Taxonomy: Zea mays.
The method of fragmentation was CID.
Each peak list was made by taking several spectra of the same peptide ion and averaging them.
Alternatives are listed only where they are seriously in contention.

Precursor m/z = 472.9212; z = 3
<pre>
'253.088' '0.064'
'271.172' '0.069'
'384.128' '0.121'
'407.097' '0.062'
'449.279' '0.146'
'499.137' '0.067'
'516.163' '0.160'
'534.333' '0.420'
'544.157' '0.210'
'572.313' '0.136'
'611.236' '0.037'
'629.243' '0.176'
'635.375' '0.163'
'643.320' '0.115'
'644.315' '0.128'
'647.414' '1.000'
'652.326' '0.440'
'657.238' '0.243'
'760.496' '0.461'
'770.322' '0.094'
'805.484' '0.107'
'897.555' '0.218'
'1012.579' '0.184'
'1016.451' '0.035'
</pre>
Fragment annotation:
y4	534.333
y5 +L	647.414
y6 +I	760.496
y7 +H	897.555
y7^2	449.279
y8 +D	1012.579
y9^2 +M	572.313
y10^2 +C(+57.02)	652.326
b5	657.238
b6 +I	770.322
y2-NH3	271.172
y10-H2O^2	643.320
a5	629.243
internal DH	253.088
internal MDH	384.128
internal C(+57.02)MD	407.097
internal C(+57.02)MDH	544.157
Peptide call: IC(+57.02)MDHILFVLR [firm, 99%]
Modifications: carbamidomethylation on C2
Calculated monoisotopic mass: 1415.7417 Da